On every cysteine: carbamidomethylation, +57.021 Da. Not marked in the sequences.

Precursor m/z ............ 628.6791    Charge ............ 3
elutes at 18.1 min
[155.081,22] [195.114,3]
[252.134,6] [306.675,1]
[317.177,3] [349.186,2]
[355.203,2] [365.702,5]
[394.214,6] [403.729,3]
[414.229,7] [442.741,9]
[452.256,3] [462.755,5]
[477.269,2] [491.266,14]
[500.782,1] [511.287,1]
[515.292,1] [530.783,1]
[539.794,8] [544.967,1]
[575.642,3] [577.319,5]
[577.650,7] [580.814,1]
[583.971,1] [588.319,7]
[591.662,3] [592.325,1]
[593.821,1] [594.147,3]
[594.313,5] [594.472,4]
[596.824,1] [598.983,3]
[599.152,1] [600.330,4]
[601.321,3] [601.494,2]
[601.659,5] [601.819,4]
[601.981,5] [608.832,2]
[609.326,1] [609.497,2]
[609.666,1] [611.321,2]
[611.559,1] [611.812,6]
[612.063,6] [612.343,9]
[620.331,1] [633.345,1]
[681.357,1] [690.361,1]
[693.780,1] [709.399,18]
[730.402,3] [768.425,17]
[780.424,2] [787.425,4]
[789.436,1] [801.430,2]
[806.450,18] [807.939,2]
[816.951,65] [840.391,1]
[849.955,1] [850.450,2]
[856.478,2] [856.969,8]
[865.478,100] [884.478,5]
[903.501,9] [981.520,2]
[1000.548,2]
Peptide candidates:
  GPPPPGR[Methyl]GGPPPPPPPATGR[Methyl] (confidence 85%)
  none of these (confidence 15%)
Mods: methylation on R7 and methylation on R20
Monoisotopic mass: 1883.0166 Da
Mass error: -0.6 ppm
Backbone bonds with an ion: 11 of 19
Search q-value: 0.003
Protein match: Actin nucleation-promoting factor WAS (WAS, P42768)
Location: 358-377
Species: Homo sapiens
Precursor neutral mass: 1883.015 Da
Peak annotations: y5 = 515.292, y6 = 612.343, y6²⁺ = 306.675, y7 = 709.399, y7²⁺ = 355.203, y8 = 806.450, y8²⁺ = 403.729, y9 = 903.501, y9²⁺ = 452.256, y10 = 1000.548, y10²⁺ = 500.782, y16²⁺ = 768.425, y17²⁺ = 816.951, y17³⁺ = 544.967, y18²⁺ = 865.478, y18³⁺ = 577.319, b2 = 155.081, b3 = 252.134, b4 = 349.186, b8 = 730.402, b8²⁺ = 365.702, b9 = 787.425, b9²⁺ = 394.214, b10 = 884.478, b10²⁺ = 442.741, b11 = 981.520, b11²⁺ = 491.266, b12²⁺ = 539.794, b13²⁺ = 588.319, y17-H2O²⁺ = 807.939, y18-H2O²⁺ = 856.478, y18-NH3²⁺ = 856.969, b12-H2O²⁺ = 530.783, int. PP = 195.114, y18³⁺ M+1 = 577.650

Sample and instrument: The sample was sourced from Homo sapiens. The proteins underwent trypsin digestion. The experiment used HCD for fragmentation.